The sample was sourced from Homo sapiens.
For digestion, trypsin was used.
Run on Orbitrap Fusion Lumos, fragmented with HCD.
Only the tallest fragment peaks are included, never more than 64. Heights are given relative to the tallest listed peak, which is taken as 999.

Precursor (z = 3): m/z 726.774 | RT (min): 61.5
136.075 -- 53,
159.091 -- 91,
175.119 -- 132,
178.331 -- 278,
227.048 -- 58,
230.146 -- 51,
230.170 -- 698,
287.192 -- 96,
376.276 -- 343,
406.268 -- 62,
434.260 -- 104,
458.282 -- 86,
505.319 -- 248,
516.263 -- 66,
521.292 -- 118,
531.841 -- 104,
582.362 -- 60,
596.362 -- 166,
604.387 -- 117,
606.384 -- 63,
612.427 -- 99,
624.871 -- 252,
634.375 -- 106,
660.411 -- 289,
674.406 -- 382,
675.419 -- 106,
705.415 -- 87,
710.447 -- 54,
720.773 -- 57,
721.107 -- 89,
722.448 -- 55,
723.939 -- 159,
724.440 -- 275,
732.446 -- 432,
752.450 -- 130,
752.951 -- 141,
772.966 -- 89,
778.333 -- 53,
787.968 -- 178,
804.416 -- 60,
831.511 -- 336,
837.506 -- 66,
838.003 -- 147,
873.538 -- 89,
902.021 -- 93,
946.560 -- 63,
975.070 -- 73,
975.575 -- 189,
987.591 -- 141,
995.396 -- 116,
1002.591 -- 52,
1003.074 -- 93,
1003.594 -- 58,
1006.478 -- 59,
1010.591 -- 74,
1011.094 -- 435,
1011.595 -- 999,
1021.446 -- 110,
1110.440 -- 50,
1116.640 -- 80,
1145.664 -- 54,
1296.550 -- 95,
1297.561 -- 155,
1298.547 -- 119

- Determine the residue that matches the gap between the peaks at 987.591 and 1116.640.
  The peaks are 129.049 apart, matching glutamate (E) with residue mass 129.043.

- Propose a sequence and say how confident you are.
  - (tmt)-GFSIAK(tmt)EGVVGAVEK(tmt) [99%]

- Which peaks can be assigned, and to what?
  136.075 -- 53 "?",
159.091 -- 91 "?",
175.119 -- 132 "?",
178.331 -- 278 "?",
227.048 -- 58 "?",
230.146 -- 51 "?",
230.170 -- 698 "cleaved tag",
287.192 -- 96 "b1",
376.276 -- 343 "y1",
406.268 -- 62 "a2",
434.260 -- 104 "b2",
458.282 -- 86 "?",
505.319 -- 248 "y2",
516.263 -- 66 "?",
521.292 -- 118 "b3",
531.841 -- 104 "b6²⁺",
582.362 -- 60 "?",
596.362 -- 166 "b7²⁺",
604.387 -- 117 "y3",
606.384 -- 63 "a4",
612.427 -- 99 "?",
624.871 -- 252 "b8²⁺",
634.375 -- 106 "b4",
660.411 -- 289 "?",
674.406 -- 382 "b9²⁺",
675.419 -- 106 "y4",
705.415 -- 87 "b5",
710.447 -- 54 "?",
720.773 -- 57 "p-H2O³⁺",
721.107 -- 89 "p-NH3³⁺",
722.448 -- 55 "?",
723.939 -- 159 "b10²⁺",
724.440 -- 275 "b10²⁺ isotope",
732.446 -- 432 "y5",
752.450 -- 130 "b11²⁺",
752.951 -- 141 "b11²⁺ isotope",
772.966 -- 89 "y11²⁺",
778.333 -- 53 "?",
787.968 -- 178 "b12²⁺",
804.416 -- 60 "?",
831.511 -- 336 "y6",
837.506 -- 66 "b13²⁺",
838.003 -- 147 "?",
873.538 -- 89 "?",
902.021 -- 93 "b14²⁺",
946.560 -- 63 "y14²⁺",
975.070 -- 73 "?",
975.575 -- 189 "?",
987.591 -- 141 "y8",
995.396 -- 116 "?",
1002.591 -- 52 "?",
1003.074 -- 93 "?",
1003.594 -- 58 "?",
1006.478 -- 59 "?",
1010.591 -- 74 "?",
1011.094 -- 435 "?",
1011.595 -- 999 "?",
1021.446 -- 110 "?",
1110.440 -- 50 "?",
1116.640 -- 80 "y9",
1145.664 -- 54 "?",
1296.550 -- 95 "?",
1297.561 -- 155 "?",
1298.547 -- 119 "?"

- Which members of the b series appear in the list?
  b1, b2, b3, b4, b5, b6, b7, b8, b9, b10, b11, b12, b13 and b14.

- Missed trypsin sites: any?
  1; cleavage was missed after K6.